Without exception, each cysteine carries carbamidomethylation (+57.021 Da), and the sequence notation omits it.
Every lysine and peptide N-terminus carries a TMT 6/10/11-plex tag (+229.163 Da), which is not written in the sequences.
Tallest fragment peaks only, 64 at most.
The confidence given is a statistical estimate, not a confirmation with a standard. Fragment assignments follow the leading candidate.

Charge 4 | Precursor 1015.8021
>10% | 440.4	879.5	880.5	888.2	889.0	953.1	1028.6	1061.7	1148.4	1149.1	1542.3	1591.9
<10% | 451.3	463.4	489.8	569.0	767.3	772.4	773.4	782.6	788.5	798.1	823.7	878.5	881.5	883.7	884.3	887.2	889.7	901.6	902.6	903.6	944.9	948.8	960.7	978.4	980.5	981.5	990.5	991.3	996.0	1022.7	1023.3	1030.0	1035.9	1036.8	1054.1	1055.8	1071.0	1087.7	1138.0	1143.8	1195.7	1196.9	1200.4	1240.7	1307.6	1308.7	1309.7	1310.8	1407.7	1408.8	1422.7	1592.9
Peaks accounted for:
463.4	y2
782.6	y5
879.5	y6
440.4	y6^2
978.4	y7
489.8	y7^2
883.7	y15^2
1143.8	y20^2
980.5	b8
888.2	b16^2
1035.9	b19^2
1148.4	b21^2
1196.9	b22^2
1542.3	b29^2
880.5	y6 iso1
981.5	b8 iso1
First choice: LGSDFGSSRPAASLAQPPTPQPPPVNGILVPN[Deamidated]GFSK 0.85
PTMs: deamidation on N32
Elemental formula: C178[13C]8H293N45[15N]2O54
Calculated mass: 4059.1835 Da
Precursor error: -1.0 ppm
Explained intensity: 47%
Bonds covered: 9 of 35
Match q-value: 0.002
Protein: Interferon regulatory factor 2-binding protein 2 (IRF2BP2, Q7Z5L9)
Protein positions: 129-164
Organism: Homo sapiens
Stretches of unproven order: L1-S8, R9-Q16, P17-T19, P20-Q21, P23-L29, N32-F34, S35-K36

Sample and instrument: Species of origin: Homo sapiens. Proteolytic enzyme: trypsin. Mass spectrometer Orbitrap Fusion Lumos, fragmentation CID. Fragments were measured at unit resolution, so match them within 0.5 m/z.